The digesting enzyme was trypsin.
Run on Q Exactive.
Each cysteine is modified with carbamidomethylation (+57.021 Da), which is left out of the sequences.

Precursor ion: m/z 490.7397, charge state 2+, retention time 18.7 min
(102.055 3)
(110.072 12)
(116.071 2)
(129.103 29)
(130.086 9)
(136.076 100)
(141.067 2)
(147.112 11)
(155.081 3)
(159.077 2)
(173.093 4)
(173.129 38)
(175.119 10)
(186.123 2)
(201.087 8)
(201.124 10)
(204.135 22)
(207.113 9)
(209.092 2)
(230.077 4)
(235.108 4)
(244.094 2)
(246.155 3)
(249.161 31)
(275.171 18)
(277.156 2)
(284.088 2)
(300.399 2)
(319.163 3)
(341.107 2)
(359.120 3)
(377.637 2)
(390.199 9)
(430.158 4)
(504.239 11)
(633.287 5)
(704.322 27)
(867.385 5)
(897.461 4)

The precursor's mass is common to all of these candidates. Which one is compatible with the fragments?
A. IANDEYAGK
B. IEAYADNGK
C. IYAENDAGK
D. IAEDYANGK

IYAENDAGK, listed as C.

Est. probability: 0.99
Identified fragments:
y1+: 147.112
y2+: 204.135
y3+: 275.171
y4+: 390.199
y5+: 504.239
y6+: 633.287
y7+: 704.322
y8+: 867.385
b2+: 277.156
y1-H2O+: 129.103
y1-NH3+: 130.086
y2-H2O+: 186.123
a2+: 249.161
internal AE-CO: 173.093
internal AE: 201.087
internal YA-CO: 207.113
internal ND: 230.077
internal YA: 235.108
internal EN: 244.094
internal END-H2O: 341.107
internal END: 359.120
internal AEND: 430.158
E immonium: 102.055
Y immonium: 136.076